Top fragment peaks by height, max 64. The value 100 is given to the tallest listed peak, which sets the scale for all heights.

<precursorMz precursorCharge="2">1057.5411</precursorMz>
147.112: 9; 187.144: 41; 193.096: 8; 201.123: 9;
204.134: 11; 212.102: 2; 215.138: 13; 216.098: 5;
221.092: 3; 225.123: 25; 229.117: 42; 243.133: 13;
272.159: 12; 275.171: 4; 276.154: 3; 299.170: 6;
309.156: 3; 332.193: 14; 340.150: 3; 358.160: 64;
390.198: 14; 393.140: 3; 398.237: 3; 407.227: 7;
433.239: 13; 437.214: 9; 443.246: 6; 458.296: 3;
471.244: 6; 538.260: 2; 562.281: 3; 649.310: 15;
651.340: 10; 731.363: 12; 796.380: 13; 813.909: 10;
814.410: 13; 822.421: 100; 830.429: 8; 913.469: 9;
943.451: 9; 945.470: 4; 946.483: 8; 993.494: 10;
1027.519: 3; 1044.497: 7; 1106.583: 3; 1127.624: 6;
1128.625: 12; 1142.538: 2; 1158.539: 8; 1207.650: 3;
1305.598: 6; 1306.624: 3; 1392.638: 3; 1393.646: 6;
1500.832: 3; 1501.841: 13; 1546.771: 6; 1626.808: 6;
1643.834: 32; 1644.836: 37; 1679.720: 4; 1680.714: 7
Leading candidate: (ac)-SIDIPPNQTLYVNNLNEK
Conf.: 99%
Modifications: acetylation on the N-terminus; Matched intensity: 63%; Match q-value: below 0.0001; Source protein: RRM domain-containing protein (TRIADDRAFT_18899, B3RKP7); Residues: 2-19; Observed mass: 2113.068 Da
Peak identities: 147.112 (y1), 201.123 (int(ID-28)), 212.102 (int(PN)), 215.138 (a2), 225.123 (b2-18), 229.117 (int(ID)), 243.133 (b2), 276.154 (y2), 309.156 (int(PPN)), 340.150 (b3-18), 358.160 (b3), 390.198 (y3), 437.214 (int(PPNQ)), 443.246 (a4), 471.244 (b4), 538.260 (int(PPNQT)), 651.340 (int(PPNQTL)), 731.363 (y6), 813.909 (y14-17^2), 814.410 (y14-17^2 isotope), 822.421 (y14^2), 830.429 (y7), 993.494 (y8), 1106.583 (y9), 1546.771 (y13), 1626.808 (y14-17), 1643.834 (y14), 1644.836 (y14 isotope)
Likely interfering peptide: AVAGVNTPYIPIDVSASPLTK (2+), giving 299.170 (b4), 398.237 (b5), 458.296 (y4), 1127.624 (y11), 1500.832 (y14)

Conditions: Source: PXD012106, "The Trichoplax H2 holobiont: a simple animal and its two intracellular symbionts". Derived from Trichoplax sp. H2. The sample: material: whole animals. Protease: trypsin. Fragment spectra were generated by HCD and measured on Q Exactive.